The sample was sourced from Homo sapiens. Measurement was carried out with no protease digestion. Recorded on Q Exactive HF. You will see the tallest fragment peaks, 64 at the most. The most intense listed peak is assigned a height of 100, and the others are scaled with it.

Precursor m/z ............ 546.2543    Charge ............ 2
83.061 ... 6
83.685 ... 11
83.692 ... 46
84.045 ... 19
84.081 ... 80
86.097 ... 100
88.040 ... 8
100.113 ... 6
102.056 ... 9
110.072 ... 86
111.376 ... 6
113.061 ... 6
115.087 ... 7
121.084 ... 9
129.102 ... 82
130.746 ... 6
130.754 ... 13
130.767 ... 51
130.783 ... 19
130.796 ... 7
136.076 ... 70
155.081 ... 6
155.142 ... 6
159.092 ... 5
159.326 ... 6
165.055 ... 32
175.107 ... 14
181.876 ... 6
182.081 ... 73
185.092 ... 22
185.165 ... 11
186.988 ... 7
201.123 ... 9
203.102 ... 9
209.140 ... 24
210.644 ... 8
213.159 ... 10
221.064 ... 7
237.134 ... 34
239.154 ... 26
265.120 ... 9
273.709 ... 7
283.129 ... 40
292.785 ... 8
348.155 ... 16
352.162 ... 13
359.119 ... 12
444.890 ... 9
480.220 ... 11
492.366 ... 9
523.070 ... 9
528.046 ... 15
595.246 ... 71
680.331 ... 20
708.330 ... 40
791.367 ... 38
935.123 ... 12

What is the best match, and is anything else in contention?
HVDQDLTTY
Probability correct: 99%

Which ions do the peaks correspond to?
immonium Q-NH3 (84.045), immonium L/I (86.097), immonium D (88.040), immonium H (110.072), immonium Y (136.076), int(TT-CO) (175.107), y1 (182.081), int(TT-H2O) (185.092), int(TT) (203.102), a2 (209.140), b2 (237.134), y2-H2O (265.120), y2 (283.129), b3 (352.162), int(DQD) (359.119), b4 (480.220), b5 (595.246), a6 (680.331), b6 (708.330), b7-H2O (791.367)

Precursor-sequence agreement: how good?
Expected m/z 546.2538; deviation +0.9 ppm.

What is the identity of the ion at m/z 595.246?
Ion: b5. m/z: 595.246. Corresponds to the first 5 residues (HVDQD), charge 1+.